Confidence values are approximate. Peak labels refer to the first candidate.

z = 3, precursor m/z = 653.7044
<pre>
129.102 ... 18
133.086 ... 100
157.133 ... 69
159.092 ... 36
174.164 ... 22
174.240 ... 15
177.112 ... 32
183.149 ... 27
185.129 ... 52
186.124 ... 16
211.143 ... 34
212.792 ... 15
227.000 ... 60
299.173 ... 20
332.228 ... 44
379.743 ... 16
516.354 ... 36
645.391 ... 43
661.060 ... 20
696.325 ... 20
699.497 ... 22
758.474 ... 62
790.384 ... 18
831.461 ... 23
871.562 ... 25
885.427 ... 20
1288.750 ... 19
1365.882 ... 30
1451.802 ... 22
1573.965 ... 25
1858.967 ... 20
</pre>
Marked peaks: 129.102 is y1-H2O | 157.133 is a2 | 159.092 is imm. W | 183.149 is internal PL-CO | 185.129 is b2 | 211.143 is internal PL | 299.173 is b3 | 332.228 is y2 | 379.743 is y6(2+) | 516.354 is y4 | 645.391 is y5 | 758.474 is y6 | 790.384 is internal PLYTEW | 871.562 is y7 | 885.427 is b8-NH3
ID: LANPLYTEWILEAIK(+57.02)K
Estimated probability: 40%

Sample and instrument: The sample material stems from Homo sapiens. Protease used: trypsin. Instrument: Orbitrap Exploris 480; fragmentation: HCD.